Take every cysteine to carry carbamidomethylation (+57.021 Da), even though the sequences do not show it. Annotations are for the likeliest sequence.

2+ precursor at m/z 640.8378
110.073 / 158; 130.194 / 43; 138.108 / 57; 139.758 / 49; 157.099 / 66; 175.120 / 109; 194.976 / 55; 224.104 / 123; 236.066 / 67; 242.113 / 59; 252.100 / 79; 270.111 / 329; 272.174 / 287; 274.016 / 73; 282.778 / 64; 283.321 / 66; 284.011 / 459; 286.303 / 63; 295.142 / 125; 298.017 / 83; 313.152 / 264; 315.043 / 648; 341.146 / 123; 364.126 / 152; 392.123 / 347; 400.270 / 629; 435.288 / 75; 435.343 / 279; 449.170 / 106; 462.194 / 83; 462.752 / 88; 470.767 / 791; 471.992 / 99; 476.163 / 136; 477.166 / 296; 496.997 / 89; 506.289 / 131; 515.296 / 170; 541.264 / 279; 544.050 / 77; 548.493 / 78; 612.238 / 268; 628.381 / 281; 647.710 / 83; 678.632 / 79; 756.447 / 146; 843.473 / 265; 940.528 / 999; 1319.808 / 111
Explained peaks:
- y(1), 175.120
- y(2), 272.174
- y(3), 400.270
- y(4), 515.296
- y(5), 628.381
- y(6), 756.447
- y(7), 843.473
- y(8), 940.528
- y(8)++, 470.767
- y(9)++, 506.289
- b(3), 270.111
- b(4), 341.146
- b(3)-H2O, 252.100
- a(3), 242.113
- a(4), 313.152
- internal-PSQLD, 541.264
Match: (-17.03)-QSAAPSQLDKPR
Certainty: 0.99
Mass error: +7.0 ppm; Intensity explained: 52%; Neutral mass: 1279.661 Da

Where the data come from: Sample source (organism): Homo sapiens. Peptide fragmentation: HCD.